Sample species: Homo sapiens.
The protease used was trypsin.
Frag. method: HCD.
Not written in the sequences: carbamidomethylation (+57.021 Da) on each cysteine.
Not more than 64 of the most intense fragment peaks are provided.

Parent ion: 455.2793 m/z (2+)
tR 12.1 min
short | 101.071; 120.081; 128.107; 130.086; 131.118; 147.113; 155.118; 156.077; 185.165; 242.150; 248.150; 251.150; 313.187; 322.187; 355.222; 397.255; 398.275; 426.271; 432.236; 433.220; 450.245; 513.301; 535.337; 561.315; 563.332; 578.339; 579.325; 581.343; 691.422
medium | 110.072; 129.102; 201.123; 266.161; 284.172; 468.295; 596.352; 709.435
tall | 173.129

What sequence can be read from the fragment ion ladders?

For the precursor at m/z 455.2793 in charge state 2+, the neutral mass is 908.544 Da.

y series, C-terminal end first, starting from the mass of water plus a proton (19.018):
y1 147.113: +128.095 = K
y2 284.172: +137.059 = H
y3 397.255: +113.083 = L/I
y4 468.295: +71.040 = A
y5 596.352: +128.057 = Q
y6 709.435: +113.083 = L/I
MH+ exceeds the last y ion by 200.12, corresponding to possibly L/I + S, or T + V (order not shown)

b ions read from the N-terminal end; the starting point is a proton (1.007):
b2 201.123: +200.116 = possibly L/I + S, or T + V (order not shown)
b? 513.301: +312.178 = a gap, left open
From the last b ion up to MH+ less water: 378.24 = a gap, left open

Together the steps give {200.116}LQALHK, with each open stretch written as its mass. L = Leu or Ile.

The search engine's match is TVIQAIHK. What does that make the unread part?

The gap of 200.116 is TV, calculated 200.116.
Peptide mass: 908.544 Da (calculated).

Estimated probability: 0.99
Ion assignments: 147.113 is y1, 284.172 is y2, 397.255 is y3, 468.295 is y4, 596.352 is y5, 709.435 is y6, 355.222 is y6 2+, 201.123 is b2, 513.301 is b5, 129.102 is y1-H2O, 130.086 is y1-NH3, 266.161 is y2-H2O, 579.325 is y5-NH3, 173.129 is a2, 242.150 is internal IQ, 251.150 is internal IH, 313.187 is internal IQA, 322.187 is internal AIH, 426.271 is internal IQAI, 450.245 is internal QAIH, 101.071 is Q immonium, 110.072 is H immonium